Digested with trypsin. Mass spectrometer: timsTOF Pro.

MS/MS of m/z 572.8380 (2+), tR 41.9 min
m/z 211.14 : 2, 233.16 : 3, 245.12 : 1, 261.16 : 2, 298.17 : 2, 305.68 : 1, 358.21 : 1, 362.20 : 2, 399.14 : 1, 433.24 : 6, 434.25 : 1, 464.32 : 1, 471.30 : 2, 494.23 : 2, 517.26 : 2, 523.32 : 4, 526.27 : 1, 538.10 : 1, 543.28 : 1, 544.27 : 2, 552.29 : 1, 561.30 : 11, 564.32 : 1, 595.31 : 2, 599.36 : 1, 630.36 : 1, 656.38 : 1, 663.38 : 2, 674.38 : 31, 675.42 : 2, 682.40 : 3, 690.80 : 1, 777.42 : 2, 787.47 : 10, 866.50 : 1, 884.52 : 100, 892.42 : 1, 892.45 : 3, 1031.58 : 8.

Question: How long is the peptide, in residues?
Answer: Its length is 11 residues.

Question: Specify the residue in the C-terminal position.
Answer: Lysine, symbol K.

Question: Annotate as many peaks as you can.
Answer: y(4) at 362.20 | y(5) +A at 433.24 | y(6) +Q at 561.30 | y(7) +I at 674.38 | y(8) +L at 787.47 | y(9) +P at 884.52 | y(10) +F at 1031.58 | b(2) +LF at 261.16 | b(3) +P at 358.21 | b(4) +L at 471.30 | y(6)-H2O at 543.28 | y(6)-NH3 at 544.27 | y(7)-H2O at 656.38 | y(9)-H2O at 866.50 | y(9)-NH3++ at 434.25 | a(2) at 233.16 | parent-NH3++ at 564.32

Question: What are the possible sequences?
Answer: LFPLIQASAGK (almost certain, 99%)